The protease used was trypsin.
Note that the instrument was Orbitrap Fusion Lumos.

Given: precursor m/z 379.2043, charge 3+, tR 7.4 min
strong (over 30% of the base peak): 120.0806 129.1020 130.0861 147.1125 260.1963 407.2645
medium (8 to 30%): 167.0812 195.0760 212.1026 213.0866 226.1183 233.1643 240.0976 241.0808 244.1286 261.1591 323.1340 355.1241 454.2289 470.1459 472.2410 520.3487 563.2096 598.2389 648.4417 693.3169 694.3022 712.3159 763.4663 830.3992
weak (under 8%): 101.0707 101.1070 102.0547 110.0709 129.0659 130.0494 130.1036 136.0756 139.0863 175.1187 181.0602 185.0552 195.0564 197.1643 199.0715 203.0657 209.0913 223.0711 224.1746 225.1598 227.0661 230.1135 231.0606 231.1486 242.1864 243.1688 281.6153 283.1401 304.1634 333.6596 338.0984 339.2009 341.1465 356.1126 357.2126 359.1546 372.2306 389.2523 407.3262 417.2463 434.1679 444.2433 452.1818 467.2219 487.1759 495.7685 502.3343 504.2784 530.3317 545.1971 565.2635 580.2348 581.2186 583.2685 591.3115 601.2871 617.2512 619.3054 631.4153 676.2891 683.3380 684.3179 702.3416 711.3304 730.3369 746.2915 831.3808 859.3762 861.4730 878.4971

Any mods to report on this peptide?
No.

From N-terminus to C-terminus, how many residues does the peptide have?
9 residues in total.

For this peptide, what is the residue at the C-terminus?
Lysine [K].

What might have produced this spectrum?
1) QEDDKLFLK [0.99]

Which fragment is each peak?
147.1125 → y1
260.1963 → y2
407.2645 → y3
520.3487 → y4
648.4417 → y5
763.4663 → y6
878.4971 → y7
504.2784 → y8++
129.1020 → y1-H2O
130.0861 → y1-NH3
242.1864 → y2-H2O
243.1688 → y2-NH3
389.2523 → y3-H2O
502.3343 → y4-H2O
631.4153 → y5-NH3
861.4730 → y7-NH3
240.0976 → b2-H2O
241.0808 → b2-NH3
355.1241 → b3-H2O
470.1459 → b4-H2O
711.3304 → b6-H2O
712.3159 → b6-NH3
859.3762 → b7-NH3
101.0707 → a1
230.1135 → a2
203.0657 → int(DD-CO)
231.0606 → int(DD)
233.1643 → int(LF-CO)
244.1286 → int(DK)
261.1591 → int(LF)
357.2126 → int(DKL)
359.1546 → int(DDK)
472.2410 → int(DDKL)
101.1070 → imm. K
102.0547 → imm. E
120.0806 → imm. F
130.1036 → y1-H2O 13C

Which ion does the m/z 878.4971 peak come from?
The m/z 878.4971 peak is y7, meaning the last 7 residues (DDKLFLK), charge 1+.

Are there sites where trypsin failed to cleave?
Count: 1. Location: after K5.